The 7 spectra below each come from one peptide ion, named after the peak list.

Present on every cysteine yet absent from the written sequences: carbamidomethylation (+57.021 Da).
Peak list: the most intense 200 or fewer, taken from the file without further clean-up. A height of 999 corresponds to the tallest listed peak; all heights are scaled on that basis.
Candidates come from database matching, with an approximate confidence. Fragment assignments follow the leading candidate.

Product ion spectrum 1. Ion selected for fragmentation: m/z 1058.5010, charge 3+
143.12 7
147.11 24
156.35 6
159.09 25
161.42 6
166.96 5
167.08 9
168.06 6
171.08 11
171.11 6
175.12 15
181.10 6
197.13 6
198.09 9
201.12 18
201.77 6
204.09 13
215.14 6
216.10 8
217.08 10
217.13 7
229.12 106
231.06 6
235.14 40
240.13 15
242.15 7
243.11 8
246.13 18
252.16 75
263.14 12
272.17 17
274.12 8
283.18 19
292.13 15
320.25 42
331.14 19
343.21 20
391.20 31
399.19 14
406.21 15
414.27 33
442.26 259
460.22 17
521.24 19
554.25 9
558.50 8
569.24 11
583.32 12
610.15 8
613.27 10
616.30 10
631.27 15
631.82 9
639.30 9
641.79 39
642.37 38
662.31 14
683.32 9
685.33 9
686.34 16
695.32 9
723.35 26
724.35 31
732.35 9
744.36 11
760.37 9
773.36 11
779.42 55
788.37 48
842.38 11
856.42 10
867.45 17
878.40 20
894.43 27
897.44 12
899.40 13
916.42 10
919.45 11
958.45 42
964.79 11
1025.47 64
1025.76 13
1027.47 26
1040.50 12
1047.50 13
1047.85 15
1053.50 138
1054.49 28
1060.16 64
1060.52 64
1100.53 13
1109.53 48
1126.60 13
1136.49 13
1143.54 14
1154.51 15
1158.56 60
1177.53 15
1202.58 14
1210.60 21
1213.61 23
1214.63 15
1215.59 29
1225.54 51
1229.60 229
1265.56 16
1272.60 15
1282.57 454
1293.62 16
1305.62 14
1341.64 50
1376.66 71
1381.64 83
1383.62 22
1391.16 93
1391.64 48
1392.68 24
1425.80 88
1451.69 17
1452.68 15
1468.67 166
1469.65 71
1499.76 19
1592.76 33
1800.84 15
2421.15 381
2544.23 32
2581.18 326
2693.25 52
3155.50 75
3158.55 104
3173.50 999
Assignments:
* 147.11 = y1 +K
* 406.21 = y3 +CV
* 521.24 = y4 +D
* 878.40 = y7 +NKD
* 1025.47 = y8 +F
* 1154.51 = y9 +E
* 1225.54 = y10 +A
* 613.27 = y10++
* 1282.57 = y11 +G
* 641.79 = y11++
* 1381.64 = y12 +V
* 1468.67 = y13 +S
* 899.40 = y16++ +SEI
* 1215.59 = y22++
* 274.12 = b2 +CL
* 331.14 = b3 +G
* 631.27 = b5 +YH
* 744.36 = b6 +L
* 958.45 = b8 +DV
* 1158.56 = b10 +SL
* 1229.60 = b11 +A
* 1376.66 = b12 +F
* 732.35 = b13++ +S
* 1592.76 = b14 +E
* 1136.49 = y9-H2O
* 569.24 = y9-NH3++
* 1265.56 = y11-NH3
* 1027.47 = b9-H2O
* 723.35 = b13-H2O++
* 246.13 = a2
* 3173.50 = precursor
Assignment: CLGYHLDVSLAFSEISVGAEFNKDDCVK
Match probability: 99%
Competing matches: none in contention
PTMs: only the fixed ones; Mass error: -1.1 ppm; Matched intensity: 44%; Source protein: Complement component C9 (C9, P02748); Species: Homo sapiens

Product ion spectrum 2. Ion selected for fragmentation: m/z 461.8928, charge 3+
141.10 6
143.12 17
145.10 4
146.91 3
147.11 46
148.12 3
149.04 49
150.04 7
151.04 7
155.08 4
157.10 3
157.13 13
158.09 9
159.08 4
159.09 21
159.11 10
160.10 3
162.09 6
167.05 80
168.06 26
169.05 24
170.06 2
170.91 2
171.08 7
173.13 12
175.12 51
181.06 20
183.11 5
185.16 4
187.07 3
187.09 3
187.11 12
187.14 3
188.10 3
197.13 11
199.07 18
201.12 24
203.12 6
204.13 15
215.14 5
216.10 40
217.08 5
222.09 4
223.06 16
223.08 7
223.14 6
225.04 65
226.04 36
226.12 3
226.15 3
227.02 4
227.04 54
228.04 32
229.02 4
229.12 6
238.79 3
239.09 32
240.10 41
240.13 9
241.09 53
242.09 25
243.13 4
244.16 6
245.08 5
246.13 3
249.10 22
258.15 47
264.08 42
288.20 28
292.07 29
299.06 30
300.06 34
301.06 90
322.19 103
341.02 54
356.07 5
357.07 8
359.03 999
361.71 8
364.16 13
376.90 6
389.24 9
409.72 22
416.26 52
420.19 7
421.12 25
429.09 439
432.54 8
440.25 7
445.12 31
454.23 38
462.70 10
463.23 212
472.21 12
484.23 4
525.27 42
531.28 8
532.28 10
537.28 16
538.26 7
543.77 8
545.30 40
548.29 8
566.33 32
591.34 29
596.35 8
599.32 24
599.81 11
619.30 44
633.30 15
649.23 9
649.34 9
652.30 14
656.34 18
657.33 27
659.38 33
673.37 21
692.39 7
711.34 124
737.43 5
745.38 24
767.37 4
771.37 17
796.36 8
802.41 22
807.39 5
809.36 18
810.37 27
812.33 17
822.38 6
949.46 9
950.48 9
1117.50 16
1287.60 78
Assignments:
* 175.12 = y1 +R
* 288.20 = y2 +L
* 416.26 = y3 +Q
* 545.30 = y4 +E
* 673.37 = y5 +Q
* 802.41 = y6 +E
* 949.46 = y7 +F
* 543.77 = y8++ +H
* 420.19 = b7++
* 158.09 = y1-NH3
* 656.34 = y5-NH3
* 141.10 = a2
Assignment: APEHFEQEQLR
Match probability: 90%
Competing matches: none in contention
PTMs: none; Mass error: -0.9 ppm; Matched intensity: 6%; Source protein: G protein-regulated inducer of neurite outgrowth 3 (GPRIN3, Q6ZVF9); Species: Homo sapiens

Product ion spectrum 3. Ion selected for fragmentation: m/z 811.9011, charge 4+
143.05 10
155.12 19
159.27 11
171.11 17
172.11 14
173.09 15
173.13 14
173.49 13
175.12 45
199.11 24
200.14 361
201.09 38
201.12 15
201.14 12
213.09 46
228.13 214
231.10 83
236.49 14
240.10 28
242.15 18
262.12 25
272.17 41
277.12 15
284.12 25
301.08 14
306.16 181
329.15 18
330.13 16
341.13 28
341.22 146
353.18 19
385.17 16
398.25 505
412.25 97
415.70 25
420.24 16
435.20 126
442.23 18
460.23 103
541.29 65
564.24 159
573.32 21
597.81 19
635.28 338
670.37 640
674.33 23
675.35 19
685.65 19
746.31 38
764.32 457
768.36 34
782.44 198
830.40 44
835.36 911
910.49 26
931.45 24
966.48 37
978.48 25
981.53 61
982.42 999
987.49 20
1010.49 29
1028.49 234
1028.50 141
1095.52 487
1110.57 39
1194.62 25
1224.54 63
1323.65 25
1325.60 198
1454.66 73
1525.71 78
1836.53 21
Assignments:
* 175.12 = y1 +R
* 272.17 = y2 +P
* 460.23 = y4 +GM
* 573.32 = y5 +L
* 670.37 = y6 +P
* 830.40 = y7 +C
* 415.70 = y7++
* 931.45 = y8 +T
* 1028.50 = y9 +P
* 262.12 = b3 +GFG
* 1010.49 = y9-H2O
* 674.33 = b7-H2O
Assignment: GFGPGYLGGFLLVLHSQTDQEPTCPLGMPR
Match probability: 90%
Competing matches: none in contention
PTMs: only the fixed ones; Mass error: -2.8 ppm; Matched intensity: 14%; Source protein: Collagen alpha-4(IV) chain (COL4A4, P53420); Species: Homo sapiens

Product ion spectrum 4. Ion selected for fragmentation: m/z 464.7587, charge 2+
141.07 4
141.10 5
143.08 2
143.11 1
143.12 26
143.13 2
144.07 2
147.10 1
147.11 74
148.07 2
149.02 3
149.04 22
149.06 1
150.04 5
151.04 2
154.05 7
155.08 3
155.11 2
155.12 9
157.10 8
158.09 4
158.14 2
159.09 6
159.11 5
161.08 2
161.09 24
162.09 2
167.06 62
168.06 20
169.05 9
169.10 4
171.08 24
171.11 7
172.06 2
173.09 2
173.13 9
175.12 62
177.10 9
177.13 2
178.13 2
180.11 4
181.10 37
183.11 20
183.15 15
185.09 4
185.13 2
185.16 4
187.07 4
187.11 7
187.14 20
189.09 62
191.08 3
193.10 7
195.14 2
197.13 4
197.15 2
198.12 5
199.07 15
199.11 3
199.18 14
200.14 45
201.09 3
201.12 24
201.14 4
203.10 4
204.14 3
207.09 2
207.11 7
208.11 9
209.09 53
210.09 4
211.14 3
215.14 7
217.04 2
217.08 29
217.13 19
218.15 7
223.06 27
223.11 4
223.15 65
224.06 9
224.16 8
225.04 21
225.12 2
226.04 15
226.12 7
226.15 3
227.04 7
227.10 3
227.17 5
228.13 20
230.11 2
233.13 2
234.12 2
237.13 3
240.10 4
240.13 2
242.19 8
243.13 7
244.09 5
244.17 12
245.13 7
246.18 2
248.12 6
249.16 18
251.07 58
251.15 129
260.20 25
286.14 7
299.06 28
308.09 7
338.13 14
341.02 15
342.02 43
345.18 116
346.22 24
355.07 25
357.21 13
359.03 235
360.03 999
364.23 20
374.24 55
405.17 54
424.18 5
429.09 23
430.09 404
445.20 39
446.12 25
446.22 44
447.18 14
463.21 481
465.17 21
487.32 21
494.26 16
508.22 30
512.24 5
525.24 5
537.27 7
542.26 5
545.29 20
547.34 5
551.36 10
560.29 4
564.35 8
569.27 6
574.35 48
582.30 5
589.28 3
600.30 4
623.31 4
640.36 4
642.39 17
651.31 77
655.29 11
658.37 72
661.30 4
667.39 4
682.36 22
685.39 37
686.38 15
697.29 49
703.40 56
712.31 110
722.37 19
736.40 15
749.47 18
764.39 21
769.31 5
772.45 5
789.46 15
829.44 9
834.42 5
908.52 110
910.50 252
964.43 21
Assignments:
* 147.11 = y1 +K
* 260.20 = y2 +L
* 374.24 = y3 +N
* 487.32 = y4 +I
* 244.17 = y4++
* 574.35 = y5 +S
* 703.40 = y6 +E
* 226.12 = b2 +QP
* 242.19 = y2-H2O
* 357.21 = y3-NH3
* 685.39 = y6-H2O
* 208.11 = b2-H2O
* 209.09 = b2-NH3
* 338.13 = b3-NH3
* 424.18 = b4-H2O
* 537.27 = b5-H2O
* 651.31 = b6-H2O
* 764.39 = b7-H2O
* 198.12 = a2
* 210.09 = b2-NH3 isotope
Assignment: QPESINLK
Match probability: 90%
Competing matches: none in contention
PTMs: none; Mass error: +0.3 ppm; Matched intensity: 10%; Source protein: Partitioning defective 3 homolog B (PARD3B, Q8TEW8); Species: Homo sapiens

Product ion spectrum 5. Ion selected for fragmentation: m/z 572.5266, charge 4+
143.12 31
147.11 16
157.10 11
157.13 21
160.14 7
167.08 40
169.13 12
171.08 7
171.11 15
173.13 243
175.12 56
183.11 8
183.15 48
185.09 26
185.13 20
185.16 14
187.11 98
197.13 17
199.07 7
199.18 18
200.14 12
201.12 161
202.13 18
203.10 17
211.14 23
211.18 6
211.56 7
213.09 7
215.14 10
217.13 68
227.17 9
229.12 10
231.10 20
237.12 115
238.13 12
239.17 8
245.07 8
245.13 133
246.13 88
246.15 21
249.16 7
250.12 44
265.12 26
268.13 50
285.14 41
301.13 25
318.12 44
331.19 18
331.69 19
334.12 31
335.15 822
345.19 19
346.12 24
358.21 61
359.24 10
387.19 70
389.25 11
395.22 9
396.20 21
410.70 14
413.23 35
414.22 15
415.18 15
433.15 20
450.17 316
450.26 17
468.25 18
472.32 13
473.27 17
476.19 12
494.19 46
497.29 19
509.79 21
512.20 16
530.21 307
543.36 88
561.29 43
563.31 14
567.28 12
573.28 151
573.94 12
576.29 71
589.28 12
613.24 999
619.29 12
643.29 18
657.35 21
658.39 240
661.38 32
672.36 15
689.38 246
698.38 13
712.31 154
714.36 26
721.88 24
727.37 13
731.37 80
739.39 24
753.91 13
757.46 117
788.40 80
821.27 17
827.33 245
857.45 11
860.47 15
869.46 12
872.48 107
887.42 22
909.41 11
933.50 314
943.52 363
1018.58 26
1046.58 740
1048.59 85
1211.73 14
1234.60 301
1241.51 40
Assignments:
* 175.12 = y1 +R
* 335.15 = y2 +C
* 450.17 = y3 +D
* 613.24 = y4 +Y
* 712.31 = y5 +V
* 827.33 = y6 +D
* 1241.51 = y10
* 413.23 = b3 +KFH
* 576.29 = b4 +Y
* 689.38 = b5 +L
* 345.19 = b5++
* 933.50 = b7 +PF
* 1046.58 = b8 +L
* 788.40 = b13++
* 318.12 = y2-NH3
* 433.15 = y3-NH3
* 395.22 = b3-H2O
* 396.20 = b3-NH3
* 563.31 = b9-H2O++
* 657.35 = b11-H2O++
* 721.88 = b12-H2O++
* 661.38 = a5
* 1018.58 = a8
* 157.10 = PS-CO internal
* 167.08 = PS-H2O internal
* 183.15 = LP-CO internal
* 185.09 = PS internal
* 203.10 = TE-CO internal
* 211.14 = LP internal
* 213.09 = TE-H2O internal
* 217.13 = PF-CO internal
* 231.10 = TE internal
* 245.07 = ED internal
* 245.13 = PF internal
* 285.14 = FH internal
* 301.13 = HY internal
* 346.12 = TED internal
* 358.21 = LPF internal
* 414.22 = HYL internal
* 415.18 = PSTE internal
* 530.21 = PSTED internal
Assignment: KFHYLPFLPSTEDVYDCR
Match probability: 99%
Competing matches: none in contention
PTMs: only the fixed ones; Mass error: -0.3 ppm; Matched intensity: 61%; Source protein: HLA class II histocompatibility antigen, DR alpha chain (HLA-DRA, P01903); Species: Homo sapiens

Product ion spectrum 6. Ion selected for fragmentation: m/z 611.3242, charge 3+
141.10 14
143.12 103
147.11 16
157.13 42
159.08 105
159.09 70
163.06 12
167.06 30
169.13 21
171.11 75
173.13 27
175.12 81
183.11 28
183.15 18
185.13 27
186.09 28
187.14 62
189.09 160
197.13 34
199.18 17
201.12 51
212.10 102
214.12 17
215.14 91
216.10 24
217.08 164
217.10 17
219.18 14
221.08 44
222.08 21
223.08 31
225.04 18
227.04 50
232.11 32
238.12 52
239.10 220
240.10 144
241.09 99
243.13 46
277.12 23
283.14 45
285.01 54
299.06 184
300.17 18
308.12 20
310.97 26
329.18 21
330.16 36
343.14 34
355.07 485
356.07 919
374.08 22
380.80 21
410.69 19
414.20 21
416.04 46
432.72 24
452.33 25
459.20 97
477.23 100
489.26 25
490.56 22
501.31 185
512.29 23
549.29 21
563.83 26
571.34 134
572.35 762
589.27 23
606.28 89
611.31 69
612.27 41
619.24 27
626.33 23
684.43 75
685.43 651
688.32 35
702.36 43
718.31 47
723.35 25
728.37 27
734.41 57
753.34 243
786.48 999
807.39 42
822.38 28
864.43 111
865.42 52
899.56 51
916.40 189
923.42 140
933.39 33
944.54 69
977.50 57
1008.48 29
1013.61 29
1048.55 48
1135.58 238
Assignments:
* 175.12 = y1 +R
* 501.31 = y4 +NVI
* 572.35 = y5 +A
* 685.43 = y6 +L
* 786.48 = y7 +T
* 899.56 = y8 +I
* 1013.61 = y9 +N
* 217.08 = b2 +SE
* 330.16 = b3 +L
* 459.20 = b4 +E
* 619.24 = b5 +C
* 718.31 = b6 +V
* 933.39 = b8 +TN
* 189.09 = a2
* 329.18 = TNI internal
Assignment: SELECVTNITLANVIR
Match probability: 99%
Competing matches: none in contention
PTMs: only the fixed ones; Mass error: -0.1 ppm; Matched intensity: 36%; Source protein: Actin-binding protein WASF2 (WASF2, Q9Y6W5); Species: Homo sapiens

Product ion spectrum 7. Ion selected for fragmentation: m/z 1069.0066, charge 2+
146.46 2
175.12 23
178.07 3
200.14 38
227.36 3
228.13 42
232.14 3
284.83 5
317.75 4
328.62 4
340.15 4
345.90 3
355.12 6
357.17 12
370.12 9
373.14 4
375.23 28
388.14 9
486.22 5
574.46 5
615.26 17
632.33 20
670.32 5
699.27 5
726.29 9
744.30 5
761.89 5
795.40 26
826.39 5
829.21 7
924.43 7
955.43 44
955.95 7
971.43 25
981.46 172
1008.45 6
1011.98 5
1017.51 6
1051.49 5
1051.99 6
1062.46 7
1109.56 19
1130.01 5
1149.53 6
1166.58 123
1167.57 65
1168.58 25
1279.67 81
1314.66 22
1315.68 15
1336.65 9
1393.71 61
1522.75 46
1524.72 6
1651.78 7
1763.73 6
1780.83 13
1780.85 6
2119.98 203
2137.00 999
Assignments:
* 175.12 = y1 +R
* 375.23 = y3 +SL
* 632.33 = y5 +QE
* 795.40 = y6 +Y
* 924.43 = y7 +E
* 981.46 = y8 +G
* 1109.56 = y9 +K
* 1166.58 = y10 +G
* 1279.67 = y11 +L
* 1393.71 = y12 +N
* 1522.75 = y13 +E
* 761.89 = y13++
* 1651.78 = y14 +E
* 826.39 = y14++
* 1780.83 = y15 +E
* 955.43 = y16++ +E
* 1011.98 = y17++ +L
* 228.13 = b2 +NL
* 357.17 = b3 +E
* 486.22 = b4 +E
* 615.26 = b5 +E
* 744.30 = b6 +E
* 971.43 = b8 +NL
* 340.15 = b3-NH3
* 726.29 = b6-H2O
* 200.14 = a2
* 2137.00 = precursor
* 370.12 = EEE-H2O internal
* 388.14 = EEE internal
Assignment: NLEEEENLGKGEYQESLR
Match probability: 99%
Competing matches: none in contention
PTMs: none; Mass error: +0.7 ppm; Matched intensity: 80%; Source protein: Nestin (NES, P48681); Species: Homo sapiens

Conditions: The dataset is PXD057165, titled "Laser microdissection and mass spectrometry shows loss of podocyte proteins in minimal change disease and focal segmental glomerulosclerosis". Species of origin: Homo sapiens. Proteins were subjected to digestion with trypsin. The mass spectrometer used for acquisition was Q Exactive.